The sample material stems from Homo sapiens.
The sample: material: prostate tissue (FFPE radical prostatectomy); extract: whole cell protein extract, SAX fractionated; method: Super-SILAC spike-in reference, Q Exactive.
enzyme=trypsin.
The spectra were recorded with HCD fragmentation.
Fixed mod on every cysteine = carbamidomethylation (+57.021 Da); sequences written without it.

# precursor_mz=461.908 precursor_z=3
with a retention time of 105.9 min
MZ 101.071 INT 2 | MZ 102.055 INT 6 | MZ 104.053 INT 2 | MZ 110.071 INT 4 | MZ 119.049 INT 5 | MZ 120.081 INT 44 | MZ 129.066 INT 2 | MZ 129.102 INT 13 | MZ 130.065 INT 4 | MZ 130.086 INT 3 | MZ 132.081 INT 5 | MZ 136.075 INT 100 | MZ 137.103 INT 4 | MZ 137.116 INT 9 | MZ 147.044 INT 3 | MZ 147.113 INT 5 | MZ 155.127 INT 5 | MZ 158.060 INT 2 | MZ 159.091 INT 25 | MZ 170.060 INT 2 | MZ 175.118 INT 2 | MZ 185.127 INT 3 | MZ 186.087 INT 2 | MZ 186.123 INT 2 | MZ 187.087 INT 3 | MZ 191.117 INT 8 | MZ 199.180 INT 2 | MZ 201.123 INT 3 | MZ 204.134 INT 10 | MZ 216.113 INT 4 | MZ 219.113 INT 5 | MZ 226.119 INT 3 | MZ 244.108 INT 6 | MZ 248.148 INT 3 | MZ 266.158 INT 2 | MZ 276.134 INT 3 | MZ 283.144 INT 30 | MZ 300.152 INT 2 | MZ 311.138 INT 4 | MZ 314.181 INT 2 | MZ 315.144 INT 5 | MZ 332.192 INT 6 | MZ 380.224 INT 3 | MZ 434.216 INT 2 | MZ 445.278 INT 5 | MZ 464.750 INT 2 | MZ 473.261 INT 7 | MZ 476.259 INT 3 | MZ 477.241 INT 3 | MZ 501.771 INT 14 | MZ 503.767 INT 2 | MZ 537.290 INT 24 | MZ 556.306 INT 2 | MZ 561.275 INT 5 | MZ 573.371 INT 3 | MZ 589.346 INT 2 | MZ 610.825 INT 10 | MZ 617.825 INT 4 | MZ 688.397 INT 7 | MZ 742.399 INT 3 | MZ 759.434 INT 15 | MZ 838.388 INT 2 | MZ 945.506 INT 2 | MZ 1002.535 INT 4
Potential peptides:
  YFAGWADKIQGK [99%]
Mods: none
Explained intensity: 79%
Protein: Retinaldehyde dehydrogenase 3 (ALDH1A3, P47895)
Order taken from the database: none
Identified fragments: 101.071 -> immonium Q | 120.081 -> immonium F | 129.066 -> int AG | 129.102 -> y(1)-H2O | 130.086 -> y(1)-NH3 | 136.075 -> immonium Y | 147.113 -> y(1) | 159.091 -> immonium W | 186.087 -> int QG | 186.123 -> y(2)-H2O | 191.117 -> int FA-CO | 204.134 -> y(2) | 216.113 -> int GW-CO | 219.113 -> int FA | 244.108 -> int GW | 276.134 -> int FAG | 283.144 -> a(2) | 311.138 -> b(2) | 314.181 -> y(3)-H2O | 315.144 -> int AGW | 332.192 -> y(3) | 380.224 -> y(7) 2+ | 445.278 -> y(4) | 464.750 -> y(8)-NH3 2+ | 473.261 -> y(8) 2+ | 501.771 -> y(9) 2+ | 537.290 -> y(10) 2+ | 573.371 -> y(5) | 610.825 -> y(11) 2+ | 688.397 -> y(6) | 759.434 -> y(7) | 945.506 -> y(8) | 1002.535 -> y(9)